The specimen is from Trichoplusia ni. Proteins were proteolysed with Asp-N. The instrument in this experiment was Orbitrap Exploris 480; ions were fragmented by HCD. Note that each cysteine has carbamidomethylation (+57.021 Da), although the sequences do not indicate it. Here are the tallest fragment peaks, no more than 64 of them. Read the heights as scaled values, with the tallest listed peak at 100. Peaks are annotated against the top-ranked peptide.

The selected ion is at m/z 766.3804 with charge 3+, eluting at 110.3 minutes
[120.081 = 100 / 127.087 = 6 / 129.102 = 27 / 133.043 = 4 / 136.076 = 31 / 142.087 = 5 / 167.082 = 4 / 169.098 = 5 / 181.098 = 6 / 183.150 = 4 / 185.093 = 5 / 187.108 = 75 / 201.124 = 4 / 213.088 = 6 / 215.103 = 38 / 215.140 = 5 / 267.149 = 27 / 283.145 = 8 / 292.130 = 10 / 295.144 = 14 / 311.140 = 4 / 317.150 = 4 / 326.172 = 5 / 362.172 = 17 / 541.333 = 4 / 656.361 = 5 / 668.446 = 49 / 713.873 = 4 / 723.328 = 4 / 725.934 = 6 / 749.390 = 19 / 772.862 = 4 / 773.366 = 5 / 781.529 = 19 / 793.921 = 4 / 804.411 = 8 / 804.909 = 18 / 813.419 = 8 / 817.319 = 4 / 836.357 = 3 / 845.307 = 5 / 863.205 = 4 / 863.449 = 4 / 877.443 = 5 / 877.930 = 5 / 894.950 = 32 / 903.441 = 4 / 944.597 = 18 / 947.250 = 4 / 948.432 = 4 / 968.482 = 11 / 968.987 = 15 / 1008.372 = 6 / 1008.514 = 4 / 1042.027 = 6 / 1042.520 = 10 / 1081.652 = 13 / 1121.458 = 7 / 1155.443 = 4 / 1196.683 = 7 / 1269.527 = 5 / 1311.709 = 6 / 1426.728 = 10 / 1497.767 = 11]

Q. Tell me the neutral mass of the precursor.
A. 2296.119 Da, the result of (m/z minus 1.00728) times 3.

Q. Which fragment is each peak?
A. 120.081 immonium F | 136.076 immonium Y | 187.108 a(2) | 215.103 b(2) | 267.149 int FF-CO | 283.145 int FY-CO | 292.130 int YQ | 295.144 int FF | 311.140 int FY | 362.172 b(3) | 541.333 y(9)^2 | 656.361 y(11)^2 | 668.446 y(6) | 713.873 y(12)^2 | 749.390 y(13)^2 | 781.529 y(7) | 804.411 y(14)-H2O^2 | 804.909 y(14)-NH3^2 | 813.419 y(14)^2 | 894.950 y(15)^2 | 944.597 y(8) | 968.482 y(16)^2 | 968.987 y(16)^2 13C | 1042.027 y(17)^2 | 1042.520 y(17)^2 13C | 1081.652 y(9) | 1196.683 y(10) | 1311.709 y(11) | 1426.728 y(12) | 1497.767 y(13)

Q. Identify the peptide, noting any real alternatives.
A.
- DVFFYQADDDHYIPRAVLL - 99%

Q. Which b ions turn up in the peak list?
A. b2 and b3.

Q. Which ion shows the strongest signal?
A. m/z 120.081 is assigned as immonium F, that is, the immonium ion of phenylalanine.

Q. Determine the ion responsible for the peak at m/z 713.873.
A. What appears at m/z 713.873 is y(12)^2, namely the last 12 residues (DDDHYIPRAVLL), charge 2+.

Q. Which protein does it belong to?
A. Tubulin gamma chain (LOC113497039, A0A7E5VVX2), residues 49 to 67.